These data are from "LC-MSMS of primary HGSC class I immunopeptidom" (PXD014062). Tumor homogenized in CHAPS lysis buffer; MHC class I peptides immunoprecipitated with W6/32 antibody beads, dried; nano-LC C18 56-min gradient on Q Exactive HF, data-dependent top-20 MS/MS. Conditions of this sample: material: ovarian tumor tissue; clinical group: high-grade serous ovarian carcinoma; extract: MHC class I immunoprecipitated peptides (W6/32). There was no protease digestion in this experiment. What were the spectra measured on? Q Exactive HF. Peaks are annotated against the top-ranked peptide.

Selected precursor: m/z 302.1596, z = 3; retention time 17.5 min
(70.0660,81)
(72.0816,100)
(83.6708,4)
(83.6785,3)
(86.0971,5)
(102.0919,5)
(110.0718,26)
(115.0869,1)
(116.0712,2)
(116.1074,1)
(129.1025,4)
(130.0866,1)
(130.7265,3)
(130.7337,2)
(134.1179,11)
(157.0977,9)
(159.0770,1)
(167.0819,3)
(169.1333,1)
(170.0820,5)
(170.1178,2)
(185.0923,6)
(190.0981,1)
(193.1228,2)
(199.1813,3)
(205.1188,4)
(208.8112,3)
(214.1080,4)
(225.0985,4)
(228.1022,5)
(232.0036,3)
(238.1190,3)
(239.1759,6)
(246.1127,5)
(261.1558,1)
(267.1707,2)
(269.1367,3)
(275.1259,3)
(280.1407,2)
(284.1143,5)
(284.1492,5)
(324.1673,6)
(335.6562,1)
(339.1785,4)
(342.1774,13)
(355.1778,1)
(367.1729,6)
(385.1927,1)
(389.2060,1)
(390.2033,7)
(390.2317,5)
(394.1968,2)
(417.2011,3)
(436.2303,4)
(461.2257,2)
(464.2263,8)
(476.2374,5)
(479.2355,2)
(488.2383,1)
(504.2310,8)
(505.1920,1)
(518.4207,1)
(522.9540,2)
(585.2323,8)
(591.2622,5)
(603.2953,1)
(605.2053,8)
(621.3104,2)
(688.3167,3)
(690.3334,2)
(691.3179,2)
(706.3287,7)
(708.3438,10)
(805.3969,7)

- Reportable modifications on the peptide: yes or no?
  No modification to report.

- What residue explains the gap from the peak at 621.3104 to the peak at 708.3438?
  The difference is 87.0334, which corresponds to serine (S), residue mass 87.0320.

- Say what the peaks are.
  - 72.08: imm(V)
- 70.07: imm(P)
- 110.07: imm(H)
- 342.18: y(3)
- 708.34: y(7)
- 157.10: int. PS-CO
- 464.23: int. PSAAH
- 805.40: y(8)
- 324.17: y(3)-H2O
- 185.09: int. PS
- 367.17: int. SAAH
- 225.10: int. HS
- 205.12: y(2)
- 275.13: int. HH
- 269.14: y(8)^3
- 167.08: int. PS-H2O
- 417.20: int. AAHH
- 621.31: y(6)
- 690.33: y(7)-H2O
- 479.24: y(4)
- 461.23: y(4)-H2O
- 280.14: int. AAH
- 394.20: b(8)^2
- 159.08: int. SA
- 603.30: y(6)-H2O
- 385.19: b(8)-H2O^2
- 169.13: a(2)

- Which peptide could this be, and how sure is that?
  VPSAAHHSV (near certain)